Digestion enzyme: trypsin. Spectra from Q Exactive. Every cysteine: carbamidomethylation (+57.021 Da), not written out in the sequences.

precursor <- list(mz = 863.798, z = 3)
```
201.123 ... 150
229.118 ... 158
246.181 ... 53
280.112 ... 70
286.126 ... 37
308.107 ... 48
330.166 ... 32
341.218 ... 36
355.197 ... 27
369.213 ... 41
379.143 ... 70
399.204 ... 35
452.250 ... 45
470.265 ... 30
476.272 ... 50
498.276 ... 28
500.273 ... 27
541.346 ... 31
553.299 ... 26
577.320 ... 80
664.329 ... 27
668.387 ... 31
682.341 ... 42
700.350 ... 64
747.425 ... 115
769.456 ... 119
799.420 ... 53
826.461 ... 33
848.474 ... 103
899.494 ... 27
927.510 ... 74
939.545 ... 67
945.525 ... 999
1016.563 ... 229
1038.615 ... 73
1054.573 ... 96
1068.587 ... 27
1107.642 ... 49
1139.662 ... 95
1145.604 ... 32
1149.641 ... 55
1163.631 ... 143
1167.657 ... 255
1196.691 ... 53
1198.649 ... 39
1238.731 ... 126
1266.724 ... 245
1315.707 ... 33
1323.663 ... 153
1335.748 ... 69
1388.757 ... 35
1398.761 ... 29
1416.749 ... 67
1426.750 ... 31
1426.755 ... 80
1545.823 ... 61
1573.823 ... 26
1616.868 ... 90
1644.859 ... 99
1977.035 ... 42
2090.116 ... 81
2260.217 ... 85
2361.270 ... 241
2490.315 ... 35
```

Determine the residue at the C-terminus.
Lysine, symbol K.

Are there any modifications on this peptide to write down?
None to report.

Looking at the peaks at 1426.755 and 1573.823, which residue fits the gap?
The spacing comes out at 147.068. That corresponds to phenylalanine (F), residue mass 147.068.

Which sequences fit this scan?
VETGIIRPGMLVCFAPTGLTTEVK (confidence 0.99)

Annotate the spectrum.
a2	201.123
b2	229.118
y2	246.181
int. CF-CO	280.112
int. CF	308.107
b3	330.166
int. PTGL	369.213
int. CFA	379.143
int. PGML	399.204
int. PTGLT	470.265
y4	476.272
int. PGMLV	498.276
b5	500.273
y5	577.320
y7	747.425
b7	769.456
y8	848.474
y9-H2O	927.510
y9	945.525
y10	1016.563
b10	1054.573
a11	1139.662
b11-H2O	1149.641
y11	1163.631
b11	1167.657
a12	1238.731
b12	1266.724
y12	1323.663
a13	1398.761
b13	1426.755
a14	1545.823
b14	1573.823
a15	1616.868
b15	1644.859
y18	1977.035
y19	2090.116
y21	2260.217
y22	2361.270
y23	2490.315